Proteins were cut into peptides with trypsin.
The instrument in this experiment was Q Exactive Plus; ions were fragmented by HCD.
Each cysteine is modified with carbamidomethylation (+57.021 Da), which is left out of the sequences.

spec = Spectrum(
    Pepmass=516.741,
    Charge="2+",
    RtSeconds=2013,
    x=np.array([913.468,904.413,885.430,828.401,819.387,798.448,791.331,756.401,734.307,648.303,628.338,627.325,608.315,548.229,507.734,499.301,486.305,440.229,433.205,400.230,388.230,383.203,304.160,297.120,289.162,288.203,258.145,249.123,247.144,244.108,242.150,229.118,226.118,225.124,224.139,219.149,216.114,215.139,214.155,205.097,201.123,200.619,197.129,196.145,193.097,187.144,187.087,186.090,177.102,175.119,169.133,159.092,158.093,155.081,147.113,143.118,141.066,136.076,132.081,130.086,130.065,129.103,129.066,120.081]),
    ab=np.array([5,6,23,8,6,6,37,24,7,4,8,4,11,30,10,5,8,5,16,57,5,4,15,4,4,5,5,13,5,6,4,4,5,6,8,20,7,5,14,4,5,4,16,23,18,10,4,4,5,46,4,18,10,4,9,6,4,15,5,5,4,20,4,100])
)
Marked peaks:
y1 175.119
y2 304.160
y3 433.205
y4 548.229
y5 734.307
y6 791.331
y7 904.413
b2 242.150
y1-NH3 158.093
b2-H2O 224.139
b2-NH3 225.124
a2 214.155
prec-H2O 2+ 507.734
W immonium 159.092
Best match: QLGWDEER [high, 99%]
Modified residues: none | Calculated monoisotopic mass: 1031.4672 Da | Share of listed intensity explained: 30% | Bond coverage: 7 of 7 | Neutral mass: 1031.467 Da